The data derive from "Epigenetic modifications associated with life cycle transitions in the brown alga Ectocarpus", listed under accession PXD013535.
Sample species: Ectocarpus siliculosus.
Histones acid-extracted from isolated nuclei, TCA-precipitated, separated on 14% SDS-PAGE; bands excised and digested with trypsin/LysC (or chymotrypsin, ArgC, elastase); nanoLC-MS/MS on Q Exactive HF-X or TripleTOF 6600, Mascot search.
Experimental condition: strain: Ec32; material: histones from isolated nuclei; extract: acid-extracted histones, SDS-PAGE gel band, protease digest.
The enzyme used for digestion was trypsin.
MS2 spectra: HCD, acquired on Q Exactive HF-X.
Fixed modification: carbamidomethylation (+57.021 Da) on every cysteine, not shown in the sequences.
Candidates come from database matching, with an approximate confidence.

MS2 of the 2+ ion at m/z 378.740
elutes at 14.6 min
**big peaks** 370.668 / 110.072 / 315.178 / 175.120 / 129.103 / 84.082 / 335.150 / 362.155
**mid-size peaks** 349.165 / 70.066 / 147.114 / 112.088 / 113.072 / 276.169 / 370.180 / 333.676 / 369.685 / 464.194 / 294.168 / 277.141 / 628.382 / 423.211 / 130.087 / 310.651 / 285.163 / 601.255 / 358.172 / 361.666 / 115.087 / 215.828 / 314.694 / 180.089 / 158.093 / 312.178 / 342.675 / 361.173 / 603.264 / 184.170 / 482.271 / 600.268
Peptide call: KPAAGGKK
ID confidence: high
Modified residues: none
Elemental formula: C33H61N11O9
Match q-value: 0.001
Organism: Ectocarpus siliculosus
Measured neutral mass: 755.465 Da
Fragment matches: y1 147.11, y7 628.38, y7 2+ 314.69, b6 482.27, y1-H2O 129.10, y1-NH3 130.09, imm. P 70.07, imm. K-NH3 84.08